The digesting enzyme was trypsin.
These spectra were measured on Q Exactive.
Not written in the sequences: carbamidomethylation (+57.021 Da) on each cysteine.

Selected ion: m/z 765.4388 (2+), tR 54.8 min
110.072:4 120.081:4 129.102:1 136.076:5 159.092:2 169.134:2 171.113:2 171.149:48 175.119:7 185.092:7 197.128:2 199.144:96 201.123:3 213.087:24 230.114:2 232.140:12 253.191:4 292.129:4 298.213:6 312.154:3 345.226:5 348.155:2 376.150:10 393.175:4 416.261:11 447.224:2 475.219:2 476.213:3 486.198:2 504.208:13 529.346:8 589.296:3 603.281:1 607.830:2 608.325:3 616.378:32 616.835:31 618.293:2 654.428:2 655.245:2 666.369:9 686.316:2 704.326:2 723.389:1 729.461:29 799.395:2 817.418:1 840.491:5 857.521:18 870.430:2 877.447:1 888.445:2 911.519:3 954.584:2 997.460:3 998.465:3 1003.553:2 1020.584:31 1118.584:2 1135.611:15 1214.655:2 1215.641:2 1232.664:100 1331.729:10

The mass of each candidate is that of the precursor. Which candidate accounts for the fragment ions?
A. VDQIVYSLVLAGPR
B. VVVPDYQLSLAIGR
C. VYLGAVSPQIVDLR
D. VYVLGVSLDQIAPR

B.

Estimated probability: 99%
Assignments: 136.076 immonium Y | 169.134 internal VP-CO | 171.113 internal IG | 171.149 a2 | 175.119 y1 | 185.092 internal PD-CO | 197.128 internal VP | 199.144 b2 | 201.123 internal LS | 213.087 internal PD | 232.140 y2 | 292.129 internal YQ | 298.213 b3 | 312.154 internal VPD | 345.226 y3 | 376.150 internal PDY | 416.261 y4 | 475.219 internal VPDY | 504.208 internal PDYQ | 529.346 y5 | 607.830 y11-H2O 2+ | 608.325 y11-NH3 2+ | 616.378 y6 | 616.835 y11 2+ | 666.369 y12 2+ | 704.326 internal PDYQLS | 729.461 y7 | 840.491 y8-NH3 | 857.521 y8 | 1003.553 y9-NH3 | 1020.584 y9 | 1118.584 y10-NH3 | 1135.611 y10 | 1214.655 y11-H2O | 1215.641 y11-NH3 | 1232.664 y11 | 1331.729 y12